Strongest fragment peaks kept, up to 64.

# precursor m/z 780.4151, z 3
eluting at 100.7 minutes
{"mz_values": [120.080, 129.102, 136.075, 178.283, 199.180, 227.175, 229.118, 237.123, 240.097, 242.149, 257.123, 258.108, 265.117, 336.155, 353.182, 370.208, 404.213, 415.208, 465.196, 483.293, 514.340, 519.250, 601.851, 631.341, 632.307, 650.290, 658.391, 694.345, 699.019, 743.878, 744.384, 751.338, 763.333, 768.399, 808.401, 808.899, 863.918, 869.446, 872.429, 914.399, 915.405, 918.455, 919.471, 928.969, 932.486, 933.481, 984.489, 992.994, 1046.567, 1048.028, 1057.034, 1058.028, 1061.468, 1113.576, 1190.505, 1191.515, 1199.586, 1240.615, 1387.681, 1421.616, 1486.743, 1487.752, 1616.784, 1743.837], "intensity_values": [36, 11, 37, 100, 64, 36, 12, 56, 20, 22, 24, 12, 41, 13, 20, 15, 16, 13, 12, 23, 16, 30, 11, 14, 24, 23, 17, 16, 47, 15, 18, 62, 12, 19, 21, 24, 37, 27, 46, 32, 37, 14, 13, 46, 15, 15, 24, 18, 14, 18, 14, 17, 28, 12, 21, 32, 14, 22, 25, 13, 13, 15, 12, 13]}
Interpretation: LLQQIQEVFEELTHQVQEK
Probability correct: 0.99
PTMs: none
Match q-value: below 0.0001
Protein match: Protein EURL homolog (EURL, Q9NYK6)
Protein positions: 237-255
Protein's organism: Homo sapiens
Residues whose order the peaks leave open: E10-L12, Q15-V16, Q17-K19
Assigned peaks: 404.213 (y3) | 631.341 (y5) | 768.399 (y6) | 869.446 (y7) | 1240.615 (y10) | 1387.681 (y11) | 694.345 (y11^2) | 1486.743 (y12) | 743.878 (y12^2) | 808.401 (y13^2) | 1743.837 (y14) | 872.429 (y14^2) | 928.969 (y15^2) | 992.994 (y16^2) | 1057.034 (y17^2) | 1113.576 (y18^2) | 227.175 (b2) | 483.293 (b4) | 129.102 (y1-H2O) | 863.918 (y14-NH3^2) | 984.489 (y16-NH3^2) | 1048.028 (y17-H2O^2) | 199.180 (a2) | 370.208 (int. LQQ) | 120.080 (immonium F) | 744.384 (y12^2 M+1) | 808.899 (y13^2 M+1) | 1487.752 (y12 M+1)

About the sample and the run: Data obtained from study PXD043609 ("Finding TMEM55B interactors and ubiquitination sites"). The biological material was derived from Homo sapiens. Conditions of this sample: strain: U2OS; material: cells; genotype: overexpression of TMEM55B-GFP; extract: GFP immunoprecipitation, gel bands. Proteins were digested with trypsin. Acquisition: HCD on Orbitrap Fusion Lumos.